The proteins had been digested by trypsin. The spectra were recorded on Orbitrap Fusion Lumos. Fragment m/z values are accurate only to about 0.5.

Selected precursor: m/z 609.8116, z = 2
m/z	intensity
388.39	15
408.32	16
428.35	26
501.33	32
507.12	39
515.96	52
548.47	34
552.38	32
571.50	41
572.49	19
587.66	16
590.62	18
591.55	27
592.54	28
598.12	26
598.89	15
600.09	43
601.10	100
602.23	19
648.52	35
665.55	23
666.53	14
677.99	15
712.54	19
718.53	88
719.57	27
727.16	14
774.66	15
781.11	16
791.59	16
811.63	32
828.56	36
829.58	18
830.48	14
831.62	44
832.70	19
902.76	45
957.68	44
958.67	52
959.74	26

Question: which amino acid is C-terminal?
Lysine [K].

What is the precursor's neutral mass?
1217.609 Da, where the mass equals 2 times (m/z − 1.00728).

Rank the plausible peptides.
- STQALFYNFK	0.99

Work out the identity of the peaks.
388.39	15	b4
408.32	16	y3
428.35	26	?
501.33	32	b5
507.12	39	?
515.96	52	y8^2
548.47	34	?
552.38	32	?
571.50	41	y4
572.49	19	y4 13C
587.66	16	?
590.62	18	?
591.55	27	?
592.54	28	?
598.12	26	?
598.89	15	?
600.09	43	?
601.10	100	parent-18^2
602.23	19	?
648.52	35	b6
665.55	23	?
666.53	14	?
677.99	15	?
712.54	19	?
718.53	88	y5
719.57	27	y5 13C
727.16	14	?
774.66	15	?
781.11	16	?
791.59	16	?
811.63	32	b7
828.56	36	?
829.58	18	?
830.48	14	?
831.62	44	y6
832.70	19	y6 13C
902.76	45	y7
957.68	44	?
958.67	52	?
959.74	26	?

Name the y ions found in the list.
y3, y4, y5, y6, y7 and y8.

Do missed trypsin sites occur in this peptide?
The peptide contains none.